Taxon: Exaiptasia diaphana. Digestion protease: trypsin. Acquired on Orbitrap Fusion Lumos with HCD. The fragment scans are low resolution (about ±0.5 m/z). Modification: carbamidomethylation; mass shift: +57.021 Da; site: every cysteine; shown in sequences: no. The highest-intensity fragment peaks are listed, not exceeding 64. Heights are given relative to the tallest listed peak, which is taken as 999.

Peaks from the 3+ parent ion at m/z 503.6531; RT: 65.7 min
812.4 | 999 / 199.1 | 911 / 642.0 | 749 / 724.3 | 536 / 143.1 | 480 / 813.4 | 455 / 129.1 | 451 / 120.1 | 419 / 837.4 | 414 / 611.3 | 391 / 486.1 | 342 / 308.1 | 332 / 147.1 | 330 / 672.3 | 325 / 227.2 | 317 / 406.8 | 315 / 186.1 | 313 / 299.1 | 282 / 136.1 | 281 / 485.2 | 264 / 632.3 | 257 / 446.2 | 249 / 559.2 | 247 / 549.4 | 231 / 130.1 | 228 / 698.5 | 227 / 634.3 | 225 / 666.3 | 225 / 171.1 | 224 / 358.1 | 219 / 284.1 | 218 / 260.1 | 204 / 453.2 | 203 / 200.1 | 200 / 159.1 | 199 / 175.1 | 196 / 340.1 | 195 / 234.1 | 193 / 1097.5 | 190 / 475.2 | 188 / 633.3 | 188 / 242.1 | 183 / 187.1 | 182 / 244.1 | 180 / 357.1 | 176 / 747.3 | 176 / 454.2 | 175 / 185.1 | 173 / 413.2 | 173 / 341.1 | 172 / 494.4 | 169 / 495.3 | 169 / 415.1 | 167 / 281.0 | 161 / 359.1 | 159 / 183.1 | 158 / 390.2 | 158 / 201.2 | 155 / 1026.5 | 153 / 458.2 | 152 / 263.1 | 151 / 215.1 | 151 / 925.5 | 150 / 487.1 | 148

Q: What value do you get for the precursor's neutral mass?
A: With 1.00728 as the proton mass, (m/z − 1.00728) × 3 = 1507.937 Da.

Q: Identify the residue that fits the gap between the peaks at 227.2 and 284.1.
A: The interval measures 56.9 and matches glycine (G), residue mass 57.0.

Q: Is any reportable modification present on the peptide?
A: The answer is no.

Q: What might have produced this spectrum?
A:
* LLGQATIPLKDLVK, very strong

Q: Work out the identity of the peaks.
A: y7 at 812.4; a2 at 199.1; y12(2+) at 642.0; y7+i at 813.4; y1-H2O at 129.1; y1 at 147.1; b2 at 227.2; y7(2+) at 406.8; b12(2+) at 632.3; y10(2+) at 549.4; y13(2+) or y6-NH3 at 698.5; b3 at 284.1; y10 at 1097.5; y9 at 1026.5; y8 at 925.5

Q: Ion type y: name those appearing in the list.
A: y1, y7, y8, y9, y10 and y12.

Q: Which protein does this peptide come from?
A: C2 domain-containing protein (A0A913YG44), residues 84 to 97.

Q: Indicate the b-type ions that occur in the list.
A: b2, b3 and b12.